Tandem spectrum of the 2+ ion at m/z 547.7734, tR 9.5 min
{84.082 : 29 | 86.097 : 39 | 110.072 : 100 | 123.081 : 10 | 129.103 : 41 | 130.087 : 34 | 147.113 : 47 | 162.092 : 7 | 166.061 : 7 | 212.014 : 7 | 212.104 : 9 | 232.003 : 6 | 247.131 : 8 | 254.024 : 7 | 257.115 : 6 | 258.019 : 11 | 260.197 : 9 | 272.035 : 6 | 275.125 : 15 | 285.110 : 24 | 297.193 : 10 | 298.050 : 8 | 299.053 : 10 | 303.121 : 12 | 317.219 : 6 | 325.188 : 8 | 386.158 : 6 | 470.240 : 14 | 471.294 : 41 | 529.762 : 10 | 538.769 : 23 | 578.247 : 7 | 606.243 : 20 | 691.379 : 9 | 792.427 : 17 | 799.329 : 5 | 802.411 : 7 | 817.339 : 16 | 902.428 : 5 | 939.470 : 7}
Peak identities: 147.113 (y(1)) | 260.197 (y(2)) | 317.219 (y(3)) | 471.294 (y(5)) | 691.379 (y(7)) | 792.427 (y(8)) | 166.061 (b(1)) | 303.121 (b(2)) | 129.103 (y(1)-H2O) | 130.087 (y(1)-NH3) | 285.110 (b(2)-H2O) | 386.158 (b(3)-H2O) | 606.243 (b(5)-H2O) | 817.339 (b(8)-H2O) | 275.125 (a(2)) | 538.769 (p-H2O++) | 212.104 (int PGG) | 325.188 (int PGGL) | 84.082 (immonium K-NH3) | 86.097 (immonium L/I) | 110.072 (immonium H)
Putative IDs: {"(fo)-HHTGYPGGLK": "90%"}
Modifications: formylation on the N-terminus
Intensity explained: 77%
Protein match: Large ribosomal subunit protein uL13 (rplM, A0A0K2GC42)
Species: Nitrospira moscoviensis

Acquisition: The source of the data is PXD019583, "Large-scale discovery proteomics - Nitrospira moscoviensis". Source organism: Nitrospira moscoviensis. Sample conditions: strain: M-1; genome: NZ_CP011801.1; material: cells; medium: NOB mineral salts medium with nitrite; setting: membrane bioreactor, steady state; extract: membrane protein fraction (DDM solubilised). Cleavage enzyme: trypsin. Spectra were acquired on Q Exactive.